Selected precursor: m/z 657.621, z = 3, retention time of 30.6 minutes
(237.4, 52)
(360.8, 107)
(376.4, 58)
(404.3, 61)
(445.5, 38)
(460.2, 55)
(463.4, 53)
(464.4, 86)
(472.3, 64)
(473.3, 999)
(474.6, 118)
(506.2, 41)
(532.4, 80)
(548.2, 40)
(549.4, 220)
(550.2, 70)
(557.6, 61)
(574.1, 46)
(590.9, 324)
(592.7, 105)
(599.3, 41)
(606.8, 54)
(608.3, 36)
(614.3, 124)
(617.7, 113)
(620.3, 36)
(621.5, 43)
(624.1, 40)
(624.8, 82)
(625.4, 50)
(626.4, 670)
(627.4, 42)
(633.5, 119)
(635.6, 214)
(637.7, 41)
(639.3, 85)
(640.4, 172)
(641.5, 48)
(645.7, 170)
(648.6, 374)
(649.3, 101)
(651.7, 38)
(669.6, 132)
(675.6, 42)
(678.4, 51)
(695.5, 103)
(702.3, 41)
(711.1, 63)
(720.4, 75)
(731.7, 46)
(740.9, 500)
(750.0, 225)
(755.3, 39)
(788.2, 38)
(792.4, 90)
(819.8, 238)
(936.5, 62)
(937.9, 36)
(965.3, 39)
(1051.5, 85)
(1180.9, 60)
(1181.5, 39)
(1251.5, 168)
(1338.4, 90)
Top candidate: (tmt)-DDC(cam)GDGSDEASC(cam)PK(tmt) [firm]
Calculated monoisotopic mass: 1969.8399 Da; Bond coverage: 8 of 13; Protein: Suppressor of tumorigenicity 14 protein (ST14, Q9Y5Y6); Residues: 548-561; Protein's organism: Homo sapiens; Observed mass: 1969.841 Da; Stretches of unproven order: D1-C3, G4-D5, G6-S7, E9-A10
Peak annotations: {"237.4": "y2 2+", "360.8": "y4 2+", "376.4": "y1", "473.3": "y2", "620.3": "b3", "626.4": "b10 2+", "633.5": "y3", "649.3": "a4", "720.4": "y4", "740.9": "b12-H2O 2+", "750.0": "b12 2+", "792.4": "b5", "936.5": "b7", "1051.5": "b8", "1251.5": "b10", "1338.4": "b11"}

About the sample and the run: Source species: Homo sapiens. Enzymatic digestion was performed using trypsin. Note that the data were acquired on Orbitrap Fusion Lumos with CID fragmentation. Fragments were measured at unit resolution, so match them within 0.5 m/z.